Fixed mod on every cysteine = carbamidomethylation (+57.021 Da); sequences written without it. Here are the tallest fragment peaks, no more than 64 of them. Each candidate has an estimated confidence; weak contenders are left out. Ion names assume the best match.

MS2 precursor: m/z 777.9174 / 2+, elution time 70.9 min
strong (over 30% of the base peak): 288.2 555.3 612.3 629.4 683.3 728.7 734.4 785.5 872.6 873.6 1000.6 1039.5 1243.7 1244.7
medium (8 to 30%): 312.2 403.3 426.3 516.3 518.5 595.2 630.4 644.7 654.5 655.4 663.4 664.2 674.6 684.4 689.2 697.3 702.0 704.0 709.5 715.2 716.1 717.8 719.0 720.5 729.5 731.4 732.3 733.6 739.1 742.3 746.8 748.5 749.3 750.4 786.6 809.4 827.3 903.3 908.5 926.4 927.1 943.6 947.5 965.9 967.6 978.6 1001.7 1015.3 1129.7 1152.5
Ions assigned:
* 872.6 = y8
* 1000.6 = y10
* 629.4 = y5
* 683.3 = b6
* 785.5 = y7
* 1243.7 = y12
* 555.3 = b4
* 612.3 = b5
* 728.7 = y6
* 1039.5 = b10
* 873.6 = y8 iso1
* 1244.7 = y12 iso1
* 288.2 = y2
* 426.3 = b3
* 684.4 = b6 iso1
* 943.6 = y9
* 403.3 = y3
* 516.3 = y4
* 926.4 = b9
* 630.4 = y5 iso1
* 312.2 = b2
* 1001.7 = y10 iso1
* 1152.5 = b11
* 729.5 = y6 iso1
* 827.3 = b8
* 809.4 = b8-H2O
* 908.5 = b9-H2O
* 786.6 = y7 iso1
* 1129.7 = y11
* 595.2 = b5-NH3
Proposed peptide: (+26)-VWNEGASGVIIDLR
P(correct): 0.90
Could also be: none
Modified residues: an acetaldehyde adduct on the N-terminus | Share of listed intensity explained: 63% | Backbone bonds with an ion: 11 of 13 | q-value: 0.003 | Order taken from the database: V1-W2, L13-R14

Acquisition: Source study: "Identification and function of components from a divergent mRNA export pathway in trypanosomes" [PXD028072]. Origin (species): Trypanosoma cruzi Dm28c. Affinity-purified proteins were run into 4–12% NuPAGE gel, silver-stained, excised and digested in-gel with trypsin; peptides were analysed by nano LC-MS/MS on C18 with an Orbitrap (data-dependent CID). The sample: strain: Dm28c; genotype: wild type. Enzyme used for proteolysis: trypsin. Tandem mass spectra were obtained on LTQ Orbitrap XL ETD. Fragments were measured at unit resolution, so match them within 0.5 m/z.